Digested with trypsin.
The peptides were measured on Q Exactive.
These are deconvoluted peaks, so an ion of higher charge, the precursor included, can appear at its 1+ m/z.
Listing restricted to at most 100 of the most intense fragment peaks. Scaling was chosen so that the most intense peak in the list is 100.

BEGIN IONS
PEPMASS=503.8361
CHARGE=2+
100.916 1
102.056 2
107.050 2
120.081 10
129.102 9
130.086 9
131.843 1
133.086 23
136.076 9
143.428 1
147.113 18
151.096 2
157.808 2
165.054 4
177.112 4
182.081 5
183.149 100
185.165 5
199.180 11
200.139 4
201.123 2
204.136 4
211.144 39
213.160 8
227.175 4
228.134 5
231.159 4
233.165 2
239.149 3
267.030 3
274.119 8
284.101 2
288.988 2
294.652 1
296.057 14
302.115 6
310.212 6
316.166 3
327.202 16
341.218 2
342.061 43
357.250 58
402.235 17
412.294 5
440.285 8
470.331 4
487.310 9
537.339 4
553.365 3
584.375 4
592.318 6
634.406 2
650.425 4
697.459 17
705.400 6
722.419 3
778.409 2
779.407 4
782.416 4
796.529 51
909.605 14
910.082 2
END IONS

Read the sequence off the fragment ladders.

From precursor m/z 503.8361 and charge 2+, the neutral mass comes to 1005.658 Da.

y series from the C-terminal end, starting value H2O + H+ (19.018):
y1 147.113: +128.095 = K
y3 357.250: +210.137 = possibly L/I + P (order not shown)
y4 470.331: +113.081 = L/I
y5 584.375: +114.044 = N
y6 697.459: +113.084 = L/I
y7 796.529: +99.070 = V
y8 909.605: +113.076 = L/I
MH+ exceeds the last y ion by 97.06, corresponding to P

b series, read from the N-terminus, starting from a proton (1.007):
b2 211.144: +210.137 = possibly L/I + P (order not shown)
b3 310.212: +99.068 = V
b5 537.339: +227.127 = possibly A + R, or L/I + N, or Q + V (order not shown)
b6 650.425: +113.086 = L/I
From the end of the b ladder to the whole peptide (MH+, less water): 338.23 = residues not identified by this step

Putting the steps together: PLVLNL<gap 210.137>K. This is not a full sequence. L is written for L/I.

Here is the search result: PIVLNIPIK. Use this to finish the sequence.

Gap 210.137 -> PI (210.137)
Its calculated mass is 1005.659 Da, and the precursor gives 1005.658.

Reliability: 99%
Explained peaks: a2 at 183.15, y3 at 357.25, y7 at 796.53, b2 at 211.14, y1 at 147.11, y6 at 697.46, internal VLN at 327.20, y8 at 909.61, y1-H2O at 129.10, y1-NH3 at 130.09, internal IVLN at 440.29, internal IV at 213.16, b3 at 310.21, internal IV-CO at 185.17, internal LN at 228.13, y4 at 470.33, y5 at 584.38, internal LN-CO at 200.14, b6 at 650.43, b5 at 537.34, internal LNI at 341.22